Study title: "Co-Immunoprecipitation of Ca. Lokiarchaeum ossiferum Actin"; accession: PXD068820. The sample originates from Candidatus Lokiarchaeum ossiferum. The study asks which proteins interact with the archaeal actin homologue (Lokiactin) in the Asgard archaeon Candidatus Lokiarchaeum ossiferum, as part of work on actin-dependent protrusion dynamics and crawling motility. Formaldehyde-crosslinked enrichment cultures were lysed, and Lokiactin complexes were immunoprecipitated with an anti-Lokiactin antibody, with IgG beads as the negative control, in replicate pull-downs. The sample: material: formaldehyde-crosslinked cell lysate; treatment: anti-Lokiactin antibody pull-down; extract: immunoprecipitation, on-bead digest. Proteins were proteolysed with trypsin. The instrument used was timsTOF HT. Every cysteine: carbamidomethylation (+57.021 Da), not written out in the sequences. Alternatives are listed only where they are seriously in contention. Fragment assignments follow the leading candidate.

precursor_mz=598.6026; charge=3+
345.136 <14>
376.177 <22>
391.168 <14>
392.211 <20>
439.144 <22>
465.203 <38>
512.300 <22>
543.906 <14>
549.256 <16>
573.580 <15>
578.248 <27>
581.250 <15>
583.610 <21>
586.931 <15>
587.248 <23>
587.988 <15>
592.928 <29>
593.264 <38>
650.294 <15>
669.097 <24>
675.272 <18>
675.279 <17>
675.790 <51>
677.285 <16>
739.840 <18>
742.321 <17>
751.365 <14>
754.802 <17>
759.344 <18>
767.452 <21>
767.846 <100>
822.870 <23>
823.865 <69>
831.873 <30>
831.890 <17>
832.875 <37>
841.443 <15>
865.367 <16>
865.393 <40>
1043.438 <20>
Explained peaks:
y7^2	376.177
y4	392.211
b8^2	465.203
prec-NH3^3	592.928
prec-NH3^3 13C	593.264
y6	650.294
y12^2	675.279
y14-NH3^2	759.344
y14^2	767.846
y15-H2O^2	822.870
y15^2	831.873
y8	865.393
b9	1043.438
What it could be:
1. MQGKPEEENTEEGTSK (prob. 0.90)
Mass error: +4.1 ppm
Backbone bonds with an ion: 7 of 15
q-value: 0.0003
Protein: Methionine--tRNA ligase (metG, A0ABY6HJV0)
Protein positions: 568-583
Order taken from the database: G3-K4, P5-E8, G13-K16